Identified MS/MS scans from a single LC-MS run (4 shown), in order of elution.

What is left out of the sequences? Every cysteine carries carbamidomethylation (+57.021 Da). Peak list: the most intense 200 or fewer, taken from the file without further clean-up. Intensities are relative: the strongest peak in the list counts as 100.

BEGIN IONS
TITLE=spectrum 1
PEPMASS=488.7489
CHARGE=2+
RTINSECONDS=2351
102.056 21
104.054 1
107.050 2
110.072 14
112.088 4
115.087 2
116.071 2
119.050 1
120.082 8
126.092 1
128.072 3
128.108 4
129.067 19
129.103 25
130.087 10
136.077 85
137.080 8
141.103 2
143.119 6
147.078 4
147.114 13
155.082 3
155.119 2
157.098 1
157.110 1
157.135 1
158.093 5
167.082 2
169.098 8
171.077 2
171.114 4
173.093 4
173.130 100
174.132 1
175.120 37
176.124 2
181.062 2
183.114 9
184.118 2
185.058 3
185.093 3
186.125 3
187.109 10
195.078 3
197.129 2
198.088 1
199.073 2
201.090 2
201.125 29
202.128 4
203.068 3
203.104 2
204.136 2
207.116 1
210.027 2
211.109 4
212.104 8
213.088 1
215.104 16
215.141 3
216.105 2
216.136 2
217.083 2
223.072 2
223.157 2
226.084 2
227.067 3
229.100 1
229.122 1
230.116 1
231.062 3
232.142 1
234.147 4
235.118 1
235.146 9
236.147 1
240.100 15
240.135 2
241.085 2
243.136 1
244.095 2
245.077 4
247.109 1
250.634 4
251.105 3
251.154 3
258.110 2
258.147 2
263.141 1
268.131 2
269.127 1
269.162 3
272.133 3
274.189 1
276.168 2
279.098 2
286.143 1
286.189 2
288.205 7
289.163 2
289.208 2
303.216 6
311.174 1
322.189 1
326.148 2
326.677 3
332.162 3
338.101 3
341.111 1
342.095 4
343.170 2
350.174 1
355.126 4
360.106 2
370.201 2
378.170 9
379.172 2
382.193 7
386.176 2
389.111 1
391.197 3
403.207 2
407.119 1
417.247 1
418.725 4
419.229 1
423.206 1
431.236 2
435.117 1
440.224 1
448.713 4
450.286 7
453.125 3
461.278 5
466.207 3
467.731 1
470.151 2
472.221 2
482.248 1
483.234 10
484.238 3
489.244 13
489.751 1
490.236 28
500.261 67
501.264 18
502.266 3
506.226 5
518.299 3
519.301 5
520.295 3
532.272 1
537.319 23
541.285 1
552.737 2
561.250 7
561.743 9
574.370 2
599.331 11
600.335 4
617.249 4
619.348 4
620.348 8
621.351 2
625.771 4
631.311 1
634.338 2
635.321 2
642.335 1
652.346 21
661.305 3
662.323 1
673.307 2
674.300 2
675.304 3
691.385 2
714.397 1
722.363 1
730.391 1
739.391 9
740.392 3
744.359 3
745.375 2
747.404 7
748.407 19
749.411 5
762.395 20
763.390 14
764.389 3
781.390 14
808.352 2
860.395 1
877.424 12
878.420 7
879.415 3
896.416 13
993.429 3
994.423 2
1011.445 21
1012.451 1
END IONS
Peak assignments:
175.120  y1+ +R
289.163  y2+ +N
403.207  y3+ +N
500.261  y4+ +P
250.634  y4++
599.331  y5+ +V
762.395  y6+ +Y
877.424  y7+ +D
215.104  b2+ +VD
378.170  b3+ +Y
157.110  y1-H2O+
158.093  y1-NH3+
482.248  y4-H2O+
483.234  y4-NH3+
745.375  y6-NH3+
860.395  y7-NH3+
187.109  a2+
350.174  a3+
311.174  int. VPN
326.148  int. PNN
112.088  R-NH3 immonium
136.077  Y immonium
137.080  Y immonium isotope
176.124  y1+ isotope
216.105  b2+ isotope
379.172  b3+ isotope
484.238  y4-NH3+ isotope
501.264  y4+ isotope
502.266  y4+ 2nd isotope
600.335  y5+ isotope
878.420  y7+ isotope
Match: VDYVPNNR
Probability correct: 99%
Calculated mass: 975.4774 Da
Mass error: +6.0 ppm
Share of listed intensity explained: 30%
Bond coverage: 7 of 7
Order taken from the database: none

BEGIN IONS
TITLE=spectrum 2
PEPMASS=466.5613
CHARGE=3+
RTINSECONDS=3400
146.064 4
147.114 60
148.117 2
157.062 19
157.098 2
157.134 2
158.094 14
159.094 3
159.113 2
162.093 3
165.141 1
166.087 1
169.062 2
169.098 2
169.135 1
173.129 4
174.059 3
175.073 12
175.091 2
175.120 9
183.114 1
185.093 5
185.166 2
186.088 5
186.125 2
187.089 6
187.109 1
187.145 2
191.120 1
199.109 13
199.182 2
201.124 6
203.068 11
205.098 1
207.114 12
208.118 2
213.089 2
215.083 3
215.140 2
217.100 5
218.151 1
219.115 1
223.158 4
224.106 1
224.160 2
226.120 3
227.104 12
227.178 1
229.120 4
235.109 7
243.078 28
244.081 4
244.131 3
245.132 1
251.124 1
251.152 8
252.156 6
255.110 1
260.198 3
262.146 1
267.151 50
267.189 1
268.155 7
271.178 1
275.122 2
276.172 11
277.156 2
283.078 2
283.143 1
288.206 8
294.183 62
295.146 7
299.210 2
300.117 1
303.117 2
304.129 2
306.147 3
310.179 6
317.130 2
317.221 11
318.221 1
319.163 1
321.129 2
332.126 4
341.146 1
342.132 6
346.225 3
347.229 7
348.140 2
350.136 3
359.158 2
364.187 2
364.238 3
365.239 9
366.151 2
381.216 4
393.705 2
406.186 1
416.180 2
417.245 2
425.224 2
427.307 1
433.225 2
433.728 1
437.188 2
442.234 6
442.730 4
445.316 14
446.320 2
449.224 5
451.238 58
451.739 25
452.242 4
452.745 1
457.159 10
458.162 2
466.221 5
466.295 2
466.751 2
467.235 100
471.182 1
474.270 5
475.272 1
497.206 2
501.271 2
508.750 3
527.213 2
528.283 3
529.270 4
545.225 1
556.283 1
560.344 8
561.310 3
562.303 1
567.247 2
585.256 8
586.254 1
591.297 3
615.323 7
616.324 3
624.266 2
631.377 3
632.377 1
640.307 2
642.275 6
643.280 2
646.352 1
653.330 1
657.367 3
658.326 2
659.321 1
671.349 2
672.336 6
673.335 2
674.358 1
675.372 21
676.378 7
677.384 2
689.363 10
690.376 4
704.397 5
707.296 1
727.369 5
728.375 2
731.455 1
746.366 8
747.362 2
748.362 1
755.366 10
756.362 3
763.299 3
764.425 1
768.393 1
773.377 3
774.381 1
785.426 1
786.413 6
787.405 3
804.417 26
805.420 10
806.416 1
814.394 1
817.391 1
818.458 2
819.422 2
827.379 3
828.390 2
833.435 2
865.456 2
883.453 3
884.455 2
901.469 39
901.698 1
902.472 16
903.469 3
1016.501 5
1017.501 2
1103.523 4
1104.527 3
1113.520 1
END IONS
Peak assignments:
147.114  y1+ +K
260.198  y2+ +L
317.221  y3+ +G
159.113  y3++
445.316  y4+ +K
223.158  y4++
560.344  y5+ +D
675.372  y6+ +D
804.417  y7+ +E
901.469  y8+ +P
451.238  y8++
1016.501  y9+ +D
508.750  y9++
1103.523  y10+ +S
295.146  b2+ +FF
497.206  b4+ +SD
299.210  y3-H2O+
427.307  y4-H2O+
657.367  y6-H2O+
786.413  y7-H2O+
393.705  y7-H2O++
883.453  y8-H2O+
442.234  y8-H2O++
442.730  y8-NH3++
267.151  a2+
175.073  int. SD-CO
185.093  int. DP-CO
186.125  int. KG
199.109  int. PE-CO
203.068  int. SD
207.114  int. FS-CO
213.089  int. DP
217.100  int. FS-H2O
227.104  int. PE
235.109  int. FS
244.131  int. DK
332.126  int. FSD-H2O
342.132  int. DPE
350.136  int. FSD
359.158  int. DDK
416.180  int. DDKG
457.159  int. DPED
585.256  int. PEDDK
642.275  int. PEDDKG
148.117  y1+ isotope
208.118  int. FS-CO isotope
245.132  int. DK isotope
268.155  a2+ isotope
318.221  y3+ isotope
446.320  y4+ isotope
451.739  y8++ isotope
452.242  y8++ 2nd isotope
452.745  y8++ 3rd isotope
458.162  int. DPED isotope
643.280  int. PEDDKG isotope
676.378  y6+ isotope
677.384  y6+ 2nd isotope
805.420  y7+ isotope
884.455  y8-H2O+ isotope
902.472  y8+ isotope
903.469  y8+ 2nd isotope
1017.501  y9+ isotope
1104.527  y10+ isotope
Match: FFSDPEDDKGLK
Probability correct: 99%
Calculated mass: 1396.6511 Da
Mass error: +7.9 ppm
Share of listed intensity explained: 49%
Bond coverage: 10 of 11
Order taken from the database: none

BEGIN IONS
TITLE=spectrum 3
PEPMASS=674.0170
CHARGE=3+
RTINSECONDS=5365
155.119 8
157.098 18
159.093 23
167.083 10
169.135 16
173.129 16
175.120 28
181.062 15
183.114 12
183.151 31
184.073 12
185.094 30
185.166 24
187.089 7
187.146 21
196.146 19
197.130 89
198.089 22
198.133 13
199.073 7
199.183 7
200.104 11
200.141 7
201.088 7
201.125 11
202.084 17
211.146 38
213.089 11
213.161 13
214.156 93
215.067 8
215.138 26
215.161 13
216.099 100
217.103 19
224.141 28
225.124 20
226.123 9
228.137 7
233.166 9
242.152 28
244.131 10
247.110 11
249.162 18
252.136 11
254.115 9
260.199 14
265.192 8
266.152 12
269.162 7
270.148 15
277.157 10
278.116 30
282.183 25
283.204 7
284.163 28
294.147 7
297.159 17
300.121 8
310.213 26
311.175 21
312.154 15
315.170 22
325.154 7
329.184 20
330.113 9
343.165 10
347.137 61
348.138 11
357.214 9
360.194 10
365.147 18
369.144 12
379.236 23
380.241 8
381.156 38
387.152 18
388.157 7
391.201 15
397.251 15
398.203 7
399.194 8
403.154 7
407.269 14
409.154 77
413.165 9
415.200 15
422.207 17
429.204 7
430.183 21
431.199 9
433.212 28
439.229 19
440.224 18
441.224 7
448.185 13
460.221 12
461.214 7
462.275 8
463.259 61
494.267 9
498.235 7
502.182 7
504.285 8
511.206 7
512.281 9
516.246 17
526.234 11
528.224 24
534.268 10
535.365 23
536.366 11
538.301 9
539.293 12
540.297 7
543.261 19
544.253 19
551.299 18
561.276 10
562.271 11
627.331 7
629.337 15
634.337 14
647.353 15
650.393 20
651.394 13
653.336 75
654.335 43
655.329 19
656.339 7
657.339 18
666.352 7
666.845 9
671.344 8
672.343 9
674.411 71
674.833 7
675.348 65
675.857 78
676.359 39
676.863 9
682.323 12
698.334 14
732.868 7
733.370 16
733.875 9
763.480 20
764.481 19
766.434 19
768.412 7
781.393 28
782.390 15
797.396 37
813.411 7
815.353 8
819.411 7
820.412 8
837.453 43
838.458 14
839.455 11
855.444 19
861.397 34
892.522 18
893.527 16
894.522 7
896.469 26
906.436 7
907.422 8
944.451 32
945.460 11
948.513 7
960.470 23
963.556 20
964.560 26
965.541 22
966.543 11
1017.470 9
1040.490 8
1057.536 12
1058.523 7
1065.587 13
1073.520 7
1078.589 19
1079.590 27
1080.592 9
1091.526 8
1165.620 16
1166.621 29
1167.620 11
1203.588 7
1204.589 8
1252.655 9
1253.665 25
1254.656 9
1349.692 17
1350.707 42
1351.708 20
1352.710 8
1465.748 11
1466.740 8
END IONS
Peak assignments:
260.199  y2+ +IK
407.269  y3+ +F
535.365  y4+ +K
650.393  y5+ +D
763.480  y6+ +L
892.522  y7+ +E
963.556  y8+ +A
1078.589  y9+ +D
1165.620  y10+ +S
1252.655  y11+ +S
732.868  y13++ +DP
242.152  b2+ +QL
329.184  b3+ +S
671.344  b6+ +QVD
666.352  y12-H2O++
666.845  y12-NH3++
224.141  b2-H2O+
225.124  b2-NH3+
311.175  b3-H2O+
312.154  b3-NH3+
439.229  b4-H2O+
538.301  b5-H2O+
539.293  b5-NH3+
653.336  b6-H2O+
214.156  a2+
297.159  int. SQV-H2O
300.121  int. DPS
315.170  int. SQV
343.165  int. QVD
357.214  int. LDK
387.152  int. DPSS
391.201  int. DKF
399.194  int. VDPS
429.204  int. DAEL
504.285  int. LDKF
215.161  a2+ isotope
388.157  int. DPSS isotope
536.366  y4+ isotope
540.297  b5-NH3+ isotope
651.394  y5+ isotope
654.335  b6-H2O+ isotope
764.481  y6+ isotope
893.527  y7+ isotope
Match: QLSQVDPSSDAELDKFIK
Probability correct: 99%
Calculated mass: 2019.0161 Da
Mass error: +6.5 ppm
Share of listed intensity explained: 22%
Bond coverage: 14 of 17
Order taken from the database: Q1-L2, Q4-V5, I17-K18

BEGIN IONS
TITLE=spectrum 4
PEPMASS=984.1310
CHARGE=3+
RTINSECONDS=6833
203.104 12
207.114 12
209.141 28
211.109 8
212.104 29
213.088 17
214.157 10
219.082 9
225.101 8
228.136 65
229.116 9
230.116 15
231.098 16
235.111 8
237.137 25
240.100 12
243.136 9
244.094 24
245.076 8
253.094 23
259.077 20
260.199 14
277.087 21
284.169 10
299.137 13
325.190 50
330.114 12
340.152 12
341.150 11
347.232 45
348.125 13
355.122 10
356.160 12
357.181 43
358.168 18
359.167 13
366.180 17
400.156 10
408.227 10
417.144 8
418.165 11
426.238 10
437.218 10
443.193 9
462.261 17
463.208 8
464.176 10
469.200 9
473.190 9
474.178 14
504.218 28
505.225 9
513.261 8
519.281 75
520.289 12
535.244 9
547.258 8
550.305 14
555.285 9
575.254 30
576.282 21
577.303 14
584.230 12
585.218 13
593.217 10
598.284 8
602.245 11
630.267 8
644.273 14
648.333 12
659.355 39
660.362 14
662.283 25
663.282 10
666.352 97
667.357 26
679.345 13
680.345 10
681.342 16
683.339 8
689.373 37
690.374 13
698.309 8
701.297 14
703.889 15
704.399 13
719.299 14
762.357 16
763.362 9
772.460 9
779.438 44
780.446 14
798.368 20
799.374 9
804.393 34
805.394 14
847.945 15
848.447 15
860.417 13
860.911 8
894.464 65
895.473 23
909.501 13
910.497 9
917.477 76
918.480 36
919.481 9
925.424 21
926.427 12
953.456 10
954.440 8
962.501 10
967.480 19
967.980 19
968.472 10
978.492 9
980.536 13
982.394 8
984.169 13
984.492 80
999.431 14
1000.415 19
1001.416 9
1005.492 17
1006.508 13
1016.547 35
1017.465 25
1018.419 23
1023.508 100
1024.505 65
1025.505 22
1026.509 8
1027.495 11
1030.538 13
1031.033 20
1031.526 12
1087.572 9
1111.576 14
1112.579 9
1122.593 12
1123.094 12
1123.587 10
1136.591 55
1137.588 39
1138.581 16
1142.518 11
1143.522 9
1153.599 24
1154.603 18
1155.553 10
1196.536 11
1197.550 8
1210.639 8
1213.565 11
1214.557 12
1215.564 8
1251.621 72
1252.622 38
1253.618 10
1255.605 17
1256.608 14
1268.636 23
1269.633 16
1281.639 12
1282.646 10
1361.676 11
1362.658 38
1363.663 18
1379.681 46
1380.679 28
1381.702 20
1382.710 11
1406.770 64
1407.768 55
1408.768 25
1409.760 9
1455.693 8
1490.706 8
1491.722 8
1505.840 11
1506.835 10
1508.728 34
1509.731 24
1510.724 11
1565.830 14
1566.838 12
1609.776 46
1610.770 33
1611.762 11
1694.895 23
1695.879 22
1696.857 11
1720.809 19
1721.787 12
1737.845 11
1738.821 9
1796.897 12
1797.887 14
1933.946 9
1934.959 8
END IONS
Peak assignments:
260.199  y2+ +LK
347.232  y3+ +S
462.261  y4+ +D
519.281  y5+ +G
666.352  y6+ +F
779.438  y7+ +I
894.464  y8+ +D
1023.508  y9+ +E
1136.591  y10+ +I
1251.621  y11+ +D
1379.681  y12+ +Q
1508.728  y13+ +E
1609.776  y14+ +T
1737.845  y15+ +Q
1933.946  y17+ +PV
967.480  y17++
228.136  b2+ +NI
357.181  b3+ +E
504.218  b4+ +M(ox)
575.254  b5+ +A
662.283  b6+ +S
1213.565  b12+
648.333  y6-H2O+
1005.492  y9-H2O+
1361.676  y12-H2O+
1362.658  y12-NH3+
681.342  y12-H2O++
1490.706  y13-H2O+
1720.809  y15-NH3+
860.417  y15-H2O++
211.109  b2-NH3+
340.152  b3-NH3+
598.284  b6-CH4SO+
644.273  b6-H2O+
701.297  b7-H2O+
999.431  b10-H2O+
1000.415  b10-NH3+
1196.536  b12-NH3+
547.258  a5+
203.104  int. TE-CO
212.104  int. PN
213.088  int. TE-H2O
219.082  int. M(ox)A
230.116  int. QT
231.098  int. TE
243.136  int. IE
244.094  int. QD
259.077  int. EM(ox)-H2O
277.087  int. EM(ox)
299.137  int. PNS
325.190  int. PVQ
330.114  int. EM(ox)A-H2O
348.125  int. EM(ox)A
356.160  int. SGPN
426.238  int. PVQT
473.190  int. DIED
555.285  int. PVQTE
683.339  int. PVQTEQ
505.225  b4+ isotope
520.289  y5+ isotope
663.282  b6+ isotope
667.357  y6+ isotope
780.446  y7+ isotope
860.911  y15-H2O++ isotope
895.473  y8+ isotope
967.980  y17++ isotope
1001.416  b10-NH3+ isotope
1024.505  y9+ isotope
1025.505  y9+ 2nd isotope
1026.509  y9+ 3rd isotope
1137.588  y10+ isotope
1138.581  y10+ 2nd isotope
1252.622  y11+ isotope
1253.618  y11+ 2nd isotope
1363.663  y12-NH3+ isotope
1380.679  y12+ isotope
1509.731  y13+ isotope
1510.724  y13+ 2nd isotope
1610.770  y14+ isotope
1611.762  y14+ 2nd isotope
1934.959  y17+ isotope
Match: NIEM(ox)ASGPNSPVQTEQDIEDIFGDSLK
Probability correct: 99%
Calculated mass: 2949.3550 Da
Mass error: +5.5 ppm
Share of listed intensity explained: 51%
Bond coverage: 20 of 26
Order taken from the database: N1-I2, G7-S10, P11-V12, L26-K27

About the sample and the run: Source species: Bombyx mori. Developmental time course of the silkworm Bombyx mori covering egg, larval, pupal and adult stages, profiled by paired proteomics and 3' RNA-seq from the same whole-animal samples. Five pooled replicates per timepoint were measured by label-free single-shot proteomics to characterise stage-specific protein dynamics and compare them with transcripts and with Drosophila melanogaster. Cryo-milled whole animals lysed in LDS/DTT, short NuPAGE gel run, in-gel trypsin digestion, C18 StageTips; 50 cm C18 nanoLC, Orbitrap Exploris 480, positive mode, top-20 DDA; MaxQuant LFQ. Recorded for this sample: material: whole animal; time: egg, freshly laid (white); stage: egg. Proteolysis was carried out with trypsin. Precursors were fragmented using HCD; instrument: Orbitrap Exploris 480.